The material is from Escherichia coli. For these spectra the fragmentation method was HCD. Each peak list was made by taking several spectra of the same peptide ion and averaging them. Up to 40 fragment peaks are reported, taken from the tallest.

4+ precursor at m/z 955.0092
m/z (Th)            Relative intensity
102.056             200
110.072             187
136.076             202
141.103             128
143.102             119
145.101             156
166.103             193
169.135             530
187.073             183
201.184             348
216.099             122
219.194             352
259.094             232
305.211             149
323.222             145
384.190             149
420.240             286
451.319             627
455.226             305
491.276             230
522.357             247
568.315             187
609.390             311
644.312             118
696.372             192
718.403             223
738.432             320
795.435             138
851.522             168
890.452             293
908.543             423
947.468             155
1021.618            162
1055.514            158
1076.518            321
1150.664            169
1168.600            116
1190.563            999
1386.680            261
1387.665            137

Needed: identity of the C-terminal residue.
K, lysine.

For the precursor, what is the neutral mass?
The expression (m/z − 1.00728) × 4 evaluates to 3816.008 Da.

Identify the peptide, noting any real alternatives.
(itraq8)-DALNGDGENPVPASQAIQVMELIELGIESAK(itraq8) (prob. 0.99)

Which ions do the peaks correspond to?
- 102.056: imm. E
- 187.073: internal GE
- 216.099: internal SQ
- 305.211: whole tag
- 384.190: internal PASQ
- 420.240: b1
- 451.319: y1
- 455.226: internal PASQA
- 491.276: b2
- 522.357: y2
- 568.315: internal PASQAI
- 609.390: y3
- 718.403: b4
- 738.432: y4
- 851.522: y5
- 890.452: b6
- 908.543: y6
- 947.468: b7
- 1021.618: y7
- 1076.518: b8
- 1150.664: y8
- 1190.563: b9
- 1386.680: b11
- 1387.665: b11 M+1

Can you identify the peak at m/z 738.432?
m/z 738.432 is identified as y4, representing the last 4 residues (ESAK), charge 1+.

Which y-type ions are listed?
y1, y2, y3, y4, y5, y6, y7 and y8.

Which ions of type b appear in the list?
b1, b2, b4, b6, b7, b8, b9 and b11.